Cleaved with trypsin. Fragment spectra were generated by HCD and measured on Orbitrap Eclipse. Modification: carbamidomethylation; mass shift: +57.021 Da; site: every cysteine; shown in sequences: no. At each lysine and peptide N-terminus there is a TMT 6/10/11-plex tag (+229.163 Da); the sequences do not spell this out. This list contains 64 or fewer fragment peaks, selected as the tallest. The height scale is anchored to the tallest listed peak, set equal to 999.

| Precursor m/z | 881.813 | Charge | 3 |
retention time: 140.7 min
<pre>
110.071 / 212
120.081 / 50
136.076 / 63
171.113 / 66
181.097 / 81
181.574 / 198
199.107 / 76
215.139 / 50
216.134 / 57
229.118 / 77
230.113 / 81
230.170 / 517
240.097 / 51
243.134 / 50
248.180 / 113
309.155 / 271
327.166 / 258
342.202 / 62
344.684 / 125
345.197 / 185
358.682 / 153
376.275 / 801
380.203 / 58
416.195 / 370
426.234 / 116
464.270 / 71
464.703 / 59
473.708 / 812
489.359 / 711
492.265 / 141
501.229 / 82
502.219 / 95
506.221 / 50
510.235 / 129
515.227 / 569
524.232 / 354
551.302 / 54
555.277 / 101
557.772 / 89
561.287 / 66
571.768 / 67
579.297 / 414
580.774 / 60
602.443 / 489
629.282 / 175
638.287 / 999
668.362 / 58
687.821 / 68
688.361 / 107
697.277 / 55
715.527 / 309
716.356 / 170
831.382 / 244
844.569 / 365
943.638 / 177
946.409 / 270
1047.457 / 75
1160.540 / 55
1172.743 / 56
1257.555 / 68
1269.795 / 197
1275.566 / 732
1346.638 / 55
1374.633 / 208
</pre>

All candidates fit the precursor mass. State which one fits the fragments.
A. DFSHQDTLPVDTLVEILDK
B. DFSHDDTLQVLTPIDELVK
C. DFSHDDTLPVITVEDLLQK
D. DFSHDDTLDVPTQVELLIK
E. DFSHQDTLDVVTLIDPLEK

DFSHDDTLDVPTQVELLIK, labeled D. Matched b and y ions: 6 for A, 14 for B, 14 for C, 25 for D and 6 for E.

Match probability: 99%
Interpreted peaks: 110.071: immonium H; 120.081: immonium F; 171.113: int(PT-28); 181.097: int(PT-18); 199.107: int(PT); 215.139: int(TL); 229.118: int(LD); 230.113: int(TQ); 230.170: intact tag; 243.134: int(EL); 309.155: int(PTQ-18); 327.166: int(PTQ); 342.202: int(VEL); 345.197: b1; 358.682: b4(2+); 376.275: y1; 416.195: b5(2+); 426.234: int(VPTQ); 464.270: a2; 464.703: b6-18(2+); 473.708: b6(2+); 489.359: y2; 492.265: b2; 515.227: b7-18(2+); 524.232: b7(2+); 551.302: a3; 555.277: int(PTQVE); 561.287: b3-18; 571.768: b8-18(2+); 579.297: b3; 580.774: b8(2+); 602.443: y3; 629.282: b9-18(2+); 638.287: b9(2+); 668.362: int(PTQVEL); 687.821: b10(2+); 688.361: a4; 715.527: y4; 716.356: b4; 831.382: b5; 844.569: y5; 943.638: y6; 946.409: b6; 1047.457: b7; 1160.540: b8; 1172.743: y8; 1257.555: b9-18; 1269.795: y9; 1275.566: b9; 1346.638: a10; 1374.633: b10